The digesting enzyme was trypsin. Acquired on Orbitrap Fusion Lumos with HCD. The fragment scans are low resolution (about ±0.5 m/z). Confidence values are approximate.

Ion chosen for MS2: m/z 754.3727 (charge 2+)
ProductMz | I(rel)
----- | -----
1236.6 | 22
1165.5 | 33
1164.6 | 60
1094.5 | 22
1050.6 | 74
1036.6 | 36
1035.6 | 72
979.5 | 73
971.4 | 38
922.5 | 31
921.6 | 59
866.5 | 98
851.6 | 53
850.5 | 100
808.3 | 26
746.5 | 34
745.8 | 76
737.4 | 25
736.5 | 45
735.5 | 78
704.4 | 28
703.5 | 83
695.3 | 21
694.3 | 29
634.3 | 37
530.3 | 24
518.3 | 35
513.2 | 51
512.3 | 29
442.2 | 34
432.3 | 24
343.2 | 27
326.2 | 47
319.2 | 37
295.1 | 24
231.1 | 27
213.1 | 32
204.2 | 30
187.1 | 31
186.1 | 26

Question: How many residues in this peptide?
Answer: 14 residues.

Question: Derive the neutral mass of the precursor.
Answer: The m/z less the proton mass (1.00728), all multiplied by 2, is 1506.731 Da.

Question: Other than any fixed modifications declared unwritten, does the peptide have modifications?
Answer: The answer is no.

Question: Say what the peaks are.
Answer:
518.3,y5
703.5,y7
850.5,y8
921.6,y9
1035.6,y10
1164.6,y11
231.1,b2
343.2,y7-18^2
326.2,b3-18
745.8,precursor-18^2
704.4,y7 iso1
851.6,y8 iso1
922.5,y9 iso1
1036.6,y10 iso1
1165.5,y11 iso1

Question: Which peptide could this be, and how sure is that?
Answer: {"ETIENAFGQNSGIK": 0.95}

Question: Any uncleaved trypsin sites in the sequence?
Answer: It has none.

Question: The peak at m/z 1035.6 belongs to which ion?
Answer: The peak at m/z 1035.6 is assigned to y10, which represents the last 10 residues (NAFGQNSGIK), charge 1+.

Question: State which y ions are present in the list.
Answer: y5, y7, y8, y9, y10 and y11.

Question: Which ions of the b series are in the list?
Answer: b2.